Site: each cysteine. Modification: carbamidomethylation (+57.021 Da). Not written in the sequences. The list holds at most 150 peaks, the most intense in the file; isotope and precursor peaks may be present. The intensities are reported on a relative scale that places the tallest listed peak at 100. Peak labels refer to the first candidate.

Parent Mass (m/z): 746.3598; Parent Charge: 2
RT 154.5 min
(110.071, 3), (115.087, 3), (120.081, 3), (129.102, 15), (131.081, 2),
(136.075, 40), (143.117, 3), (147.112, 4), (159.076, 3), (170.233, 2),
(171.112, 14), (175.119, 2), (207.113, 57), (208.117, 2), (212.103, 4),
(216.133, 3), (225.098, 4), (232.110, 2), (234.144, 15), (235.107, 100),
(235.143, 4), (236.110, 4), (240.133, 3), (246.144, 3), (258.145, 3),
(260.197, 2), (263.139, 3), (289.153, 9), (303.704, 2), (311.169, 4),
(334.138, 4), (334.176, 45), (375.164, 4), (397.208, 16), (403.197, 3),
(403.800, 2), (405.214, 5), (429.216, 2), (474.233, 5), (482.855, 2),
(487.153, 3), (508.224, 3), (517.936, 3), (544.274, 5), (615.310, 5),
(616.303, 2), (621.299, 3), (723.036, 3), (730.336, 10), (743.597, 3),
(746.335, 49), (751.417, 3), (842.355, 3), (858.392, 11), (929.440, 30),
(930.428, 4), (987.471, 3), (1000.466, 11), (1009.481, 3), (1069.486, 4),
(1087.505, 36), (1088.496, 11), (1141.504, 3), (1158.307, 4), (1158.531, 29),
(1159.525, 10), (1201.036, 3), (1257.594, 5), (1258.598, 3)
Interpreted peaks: {"147.112": "y1", "234.144": "y2", "397.208": "y3", "544.274": "y4", "615.310": "y5", "730.336": "y6", "858.392": "y7", "929.440": "y8", "1000.466": "y9", "1087.505": "y10", "1158.531": "y11", "1257.594": "y12", "235.107": "b2", "334.176": "b3", "405.214": "b4", "129.102": "y1-H2O", "216.133": "y2-H2O", "1069.486": "y10-H2O", "1141.504": "y11-NH3", "474.233": "b5-H2O", "616.303": "b7-H2O", "930.428": "b10-H2O", "207.113": "a2", "131.081": "int. AS-CO", "143.117": "int. VA-CO", "159.076": "int. AS", "171.112": "int. VA", "235.143": "int. YV-CO", "240.133": "int. VAS-H2O", "258.145": "int. VAS", "263.139": "int. YV", "334.138": "int. DAF", "120.081": "F immonium", "136.075": "Y immonium", "208.117": "a2 M+1", "236.110": "b2 M+1", "1159.525": "y11 M+1", "1258.598": "y12 M+1"}
Peptide call: AYVASAAQDAFYSK (prob. 99%)
PTMs: none | Formula: C68H98N16O22 | Mass error: +0.6 ppm | Backbone bonds with an ion: 12 of 13 | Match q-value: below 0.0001 | Protein match: Uncharacterized protein (TRIADDRAFT_55172, B3RU65) | Location: 123-136 | Precursor neutral mass: 1490.705 Da | Residues the ladder does not order: A1-Y2

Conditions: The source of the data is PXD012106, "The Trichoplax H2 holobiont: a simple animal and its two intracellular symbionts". The sample was prepared from Trichoplax sp. H2. Sample conditions: material: whole animals. Proteolysis: trypsin. Fragment spectra were generated by HCD and measured on Q Exactive.